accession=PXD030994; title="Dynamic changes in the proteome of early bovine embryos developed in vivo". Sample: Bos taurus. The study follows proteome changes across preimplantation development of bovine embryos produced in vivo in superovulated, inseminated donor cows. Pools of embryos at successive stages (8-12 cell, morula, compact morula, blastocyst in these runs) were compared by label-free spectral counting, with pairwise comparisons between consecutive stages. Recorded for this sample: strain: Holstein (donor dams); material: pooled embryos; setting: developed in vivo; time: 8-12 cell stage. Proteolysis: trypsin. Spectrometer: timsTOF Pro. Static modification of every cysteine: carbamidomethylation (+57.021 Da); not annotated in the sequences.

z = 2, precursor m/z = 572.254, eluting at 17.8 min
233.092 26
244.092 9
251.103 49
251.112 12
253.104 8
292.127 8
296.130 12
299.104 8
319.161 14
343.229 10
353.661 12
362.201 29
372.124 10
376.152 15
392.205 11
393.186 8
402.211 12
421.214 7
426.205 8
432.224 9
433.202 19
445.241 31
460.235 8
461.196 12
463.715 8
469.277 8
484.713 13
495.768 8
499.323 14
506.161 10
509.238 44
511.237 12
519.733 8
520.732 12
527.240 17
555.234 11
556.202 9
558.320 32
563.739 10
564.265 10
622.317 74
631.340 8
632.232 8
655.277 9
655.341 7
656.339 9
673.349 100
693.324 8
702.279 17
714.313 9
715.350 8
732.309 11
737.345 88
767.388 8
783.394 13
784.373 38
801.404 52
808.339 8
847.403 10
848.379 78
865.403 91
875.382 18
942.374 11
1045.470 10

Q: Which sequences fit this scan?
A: DYQDLM[Oxidation]NTK
Estimated probability: 0.99
Other possibilities: none

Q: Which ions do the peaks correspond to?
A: 251.103 (a2), 362.201 (y3), 376.152 (internal-DLM[Oxidation]), 433.202 (y7++), 445.241 (y4-CH4SO), 509.238 (y4), 558.320 (y5-CH4SO), 563.739 (precursor-NH3++), 622.317 (y5), 673.349 (y6-CH4SO), 737.345 (y6), 801.404 (y7-CH4SO), 847.403 (y7-H2O), 848.379 (y7-NH3), 865.403 (y7)

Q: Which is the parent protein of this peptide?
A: Keratin 2 (KRT2, G3MZ71), residues 462 to 470.